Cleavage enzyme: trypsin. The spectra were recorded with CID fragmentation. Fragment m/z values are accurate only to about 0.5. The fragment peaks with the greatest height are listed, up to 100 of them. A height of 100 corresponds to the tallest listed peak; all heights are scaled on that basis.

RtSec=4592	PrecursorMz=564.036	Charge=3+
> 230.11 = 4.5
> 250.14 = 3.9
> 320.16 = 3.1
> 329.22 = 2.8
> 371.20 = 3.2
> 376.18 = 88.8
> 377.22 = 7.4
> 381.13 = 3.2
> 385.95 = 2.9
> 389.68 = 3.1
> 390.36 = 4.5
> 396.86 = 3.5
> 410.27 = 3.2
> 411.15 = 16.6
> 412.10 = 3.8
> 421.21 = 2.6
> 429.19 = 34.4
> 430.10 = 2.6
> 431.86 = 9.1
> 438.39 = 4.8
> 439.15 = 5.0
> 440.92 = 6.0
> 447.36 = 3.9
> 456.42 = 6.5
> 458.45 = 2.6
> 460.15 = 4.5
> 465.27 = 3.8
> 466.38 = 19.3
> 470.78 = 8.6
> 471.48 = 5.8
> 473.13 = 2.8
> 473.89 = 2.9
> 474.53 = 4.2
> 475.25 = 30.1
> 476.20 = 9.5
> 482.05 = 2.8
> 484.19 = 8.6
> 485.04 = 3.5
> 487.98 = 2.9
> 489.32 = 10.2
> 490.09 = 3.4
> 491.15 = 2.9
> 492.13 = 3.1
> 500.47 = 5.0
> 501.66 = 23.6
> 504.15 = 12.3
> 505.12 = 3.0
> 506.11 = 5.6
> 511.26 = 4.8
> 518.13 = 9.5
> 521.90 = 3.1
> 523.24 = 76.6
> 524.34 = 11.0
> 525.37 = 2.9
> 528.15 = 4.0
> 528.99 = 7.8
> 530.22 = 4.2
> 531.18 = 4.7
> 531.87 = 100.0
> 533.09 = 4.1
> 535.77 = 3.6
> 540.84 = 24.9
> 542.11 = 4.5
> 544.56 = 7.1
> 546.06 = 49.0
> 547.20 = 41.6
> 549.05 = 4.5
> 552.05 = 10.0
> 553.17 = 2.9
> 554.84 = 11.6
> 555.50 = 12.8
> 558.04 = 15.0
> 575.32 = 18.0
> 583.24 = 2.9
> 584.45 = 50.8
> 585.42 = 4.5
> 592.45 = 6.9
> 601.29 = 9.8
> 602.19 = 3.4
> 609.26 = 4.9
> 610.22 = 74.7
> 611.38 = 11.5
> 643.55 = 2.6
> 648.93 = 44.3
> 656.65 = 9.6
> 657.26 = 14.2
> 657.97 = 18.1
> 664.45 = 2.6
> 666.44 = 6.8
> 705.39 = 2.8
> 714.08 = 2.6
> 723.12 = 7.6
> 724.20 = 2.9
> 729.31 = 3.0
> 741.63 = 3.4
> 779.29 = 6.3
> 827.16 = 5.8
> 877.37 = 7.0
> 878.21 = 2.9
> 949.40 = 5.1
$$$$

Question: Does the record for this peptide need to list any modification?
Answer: Yes, record a TMT 6/10/11-plex tag on the N-terminus and a TMT 6/10/11-plex tag on K11.

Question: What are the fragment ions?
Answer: y1 376.18, y1 iso1 377.22, b6-H2O++ 431.86, b7-H2O++ 475.25, b7++ 484.19, y2 523.24, y2 iso1 524.34, b8-H2O++ 531.87, b8++ 540.84, precursor-H2O+++ 558.04, b9-H2O++ 575.32, b9++ 584.45, y3 610.22, y3 iso1 611.38, b10-H2O++ 648.93, b10++ 657.97, b4 666.44

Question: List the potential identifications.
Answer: [+229.1629]-IPLLLTSLSFK[+229.1629], probability 98%

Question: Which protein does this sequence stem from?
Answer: Protein RRP5 homolog (PDCD11, Q14690), residues 1178 to 1188.

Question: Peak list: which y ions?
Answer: y1, y2 and y3.

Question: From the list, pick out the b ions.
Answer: b4, b7, b8, b9 and b10.

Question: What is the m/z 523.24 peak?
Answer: Assignment for m/z 523.24: y2, i.e. the last 2 residues (FK), charge 1+.